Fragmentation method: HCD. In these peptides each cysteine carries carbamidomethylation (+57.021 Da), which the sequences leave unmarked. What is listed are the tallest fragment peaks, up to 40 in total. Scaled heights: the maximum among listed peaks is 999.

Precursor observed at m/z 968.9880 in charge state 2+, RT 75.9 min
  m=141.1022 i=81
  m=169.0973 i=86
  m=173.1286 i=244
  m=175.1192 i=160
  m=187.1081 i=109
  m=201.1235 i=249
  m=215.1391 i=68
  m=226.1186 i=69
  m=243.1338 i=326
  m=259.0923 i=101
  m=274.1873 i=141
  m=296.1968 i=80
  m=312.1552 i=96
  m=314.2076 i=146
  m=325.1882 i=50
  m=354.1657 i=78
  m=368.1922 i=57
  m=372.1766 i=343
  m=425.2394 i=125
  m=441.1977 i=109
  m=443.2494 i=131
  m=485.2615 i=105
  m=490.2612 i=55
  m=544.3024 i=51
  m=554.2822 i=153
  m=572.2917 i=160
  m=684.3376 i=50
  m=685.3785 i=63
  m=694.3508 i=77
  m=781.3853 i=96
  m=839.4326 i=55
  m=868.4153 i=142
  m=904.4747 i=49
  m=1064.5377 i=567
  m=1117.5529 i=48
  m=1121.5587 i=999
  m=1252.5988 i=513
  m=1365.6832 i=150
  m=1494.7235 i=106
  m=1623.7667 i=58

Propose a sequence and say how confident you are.
1) SILEELMGPVSSGFSEVR, 99%

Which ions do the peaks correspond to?
y1 = 175.1192, y2 = 274.1873, y4 = 490.2612, y6 = 694.3508, y7 = 781.3853, y8 = 868.4153, y10 = 1064.5377, y11 = 1121.5587, y12 = 1252.5988, y13 = 1365.6832, y14 = 1494.7235, y15 = 1623.7667, b2 = 201.1235, b3 = 314.2076, b4 = 443.2494, b5 = 572.2917, b6 = 685.3785, b3-H2O = 296.1968, b4-H2O = 425.2394, b5-H2O = 554.2822, a2 = 173.1286, internal VS-H2O = 169.0973, internal VS = 187.1081, internal LE-CO = 215.1391, internal LE = 243.1338, internal EE = 259.0923, internal LEE-H2O = 354.1657, internal LEE = 372.1766, internal ILEE = 485.2615